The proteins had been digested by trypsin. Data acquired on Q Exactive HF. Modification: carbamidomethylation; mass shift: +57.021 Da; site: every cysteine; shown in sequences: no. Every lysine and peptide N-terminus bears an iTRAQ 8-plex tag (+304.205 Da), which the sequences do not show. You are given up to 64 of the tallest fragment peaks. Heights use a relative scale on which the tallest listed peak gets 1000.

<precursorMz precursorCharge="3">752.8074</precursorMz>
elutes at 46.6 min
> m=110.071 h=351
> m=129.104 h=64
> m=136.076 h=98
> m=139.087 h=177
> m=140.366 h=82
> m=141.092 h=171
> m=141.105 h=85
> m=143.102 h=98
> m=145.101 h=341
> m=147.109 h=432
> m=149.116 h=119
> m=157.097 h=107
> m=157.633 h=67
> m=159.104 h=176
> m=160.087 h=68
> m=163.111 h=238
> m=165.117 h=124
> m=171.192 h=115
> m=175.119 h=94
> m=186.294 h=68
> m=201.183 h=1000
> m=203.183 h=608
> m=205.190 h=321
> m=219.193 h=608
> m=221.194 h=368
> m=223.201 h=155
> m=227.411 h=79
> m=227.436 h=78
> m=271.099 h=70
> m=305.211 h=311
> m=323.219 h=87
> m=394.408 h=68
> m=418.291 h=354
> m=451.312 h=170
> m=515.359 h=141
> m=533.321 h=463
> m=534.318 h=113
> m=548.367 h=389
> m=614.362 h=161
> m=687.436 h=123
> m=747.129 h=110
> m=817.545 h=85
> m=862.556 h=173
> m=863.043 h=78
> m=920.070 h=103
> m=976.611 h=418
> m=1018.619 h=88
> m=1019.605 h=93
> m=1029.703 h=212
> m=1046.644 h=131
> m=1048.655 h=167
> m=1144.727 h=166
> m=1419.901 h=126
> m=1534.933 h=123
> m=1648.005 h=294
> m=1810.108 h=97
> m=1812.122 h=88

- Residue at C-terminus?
  Residue: lysine (K).

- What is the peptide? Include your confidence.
  LDFKDVLLRPK
ID confidence: 99%
Close rivals: none

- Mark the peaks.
  305.211 cleaved tag, 418.291 b1, 451.312 y1, 515.359 y6^2, 533.321 b2, 548.367 y2, 614.362 b5^2, 687.436 y3-NH3, 747.129 precursor-NH3^3, 817.545 y4, 862.556 y9^2, 920.070 y10^2, 1029.703 y6, 1144.727 y7, 1534.933 b8-H2O

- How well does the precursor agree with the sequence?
  The m/z should be 752.8117 in theory, so the error is -5.7 ppm.

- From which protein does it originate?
  GMP reductase (GMPR2, A0A452E631), residues 10 to 20; number of other genes with the same peptide: 1.

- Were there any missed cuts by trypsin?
  Missed cleavage count: 1; located after K4.